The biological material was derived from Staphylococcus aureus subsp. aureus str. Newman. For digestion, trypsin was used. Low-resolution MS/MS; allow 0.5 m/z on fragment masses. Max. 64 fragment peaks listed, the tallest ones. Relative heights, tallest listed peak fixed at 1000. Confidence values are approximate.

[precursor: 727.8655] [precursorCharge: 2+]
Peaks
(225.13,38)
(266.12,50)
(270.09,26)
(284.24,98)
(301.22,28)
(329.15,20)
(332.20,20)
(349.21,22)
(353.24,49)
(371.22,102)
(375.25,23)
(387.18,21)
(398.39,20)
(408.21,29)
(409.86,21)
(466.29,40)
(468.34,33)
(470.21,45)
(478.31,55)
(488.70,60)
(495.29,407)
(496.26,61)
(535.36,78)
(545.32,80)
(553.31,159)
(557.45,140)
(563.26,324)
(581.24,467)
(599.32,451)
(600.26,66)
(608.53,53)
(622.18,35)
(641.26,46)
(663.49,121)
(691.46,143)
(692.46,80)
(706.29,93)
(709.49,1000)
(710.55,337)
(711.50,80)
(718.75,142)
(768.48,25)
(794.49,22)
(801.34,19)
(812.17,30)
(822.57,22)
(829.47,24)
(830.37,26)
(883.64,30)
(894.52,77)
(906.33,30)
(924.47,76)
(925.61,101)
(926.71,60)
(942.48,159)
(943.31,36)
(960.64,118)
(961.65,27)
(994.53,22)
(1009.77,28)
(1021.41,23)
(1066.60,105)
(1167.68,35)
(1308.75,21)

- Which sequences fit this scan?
  SSLTGDNATIPNHK
Posterior probability: 99%
Next best: -

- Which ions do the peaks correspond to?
  y6 at 709.49, y4 at 495.29, y6+i at 710.55, b10-18 at 942.48, y6-18 at 691.46, precursor-18^2 at 718.75, b10 at 960.64, y10 at 1066.60, b4-18 at 371.22, y2 at 284.24, y8 at 894.52, y4+i at 496.26, y4-17 at 478.31, y5 at 608.53, b10-18+i at 943.31, y11 at 1167.68, b10+i at 961.65, b9-17 at 830.37, b9-18 at 829.47, b13 at 1308.75, y3 at 398.39

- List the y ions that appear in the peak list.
  y2, y3, y4, y5, y6, y8, y10 and y11.

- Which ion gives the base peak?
  The signal at m/z 709.49 corresponds to y6, namely the last 6 residues (TIPNHK), charge 1+.

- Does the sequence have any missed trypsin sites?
  Missed sites: 0.

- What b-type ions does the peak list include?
  b10 and b13.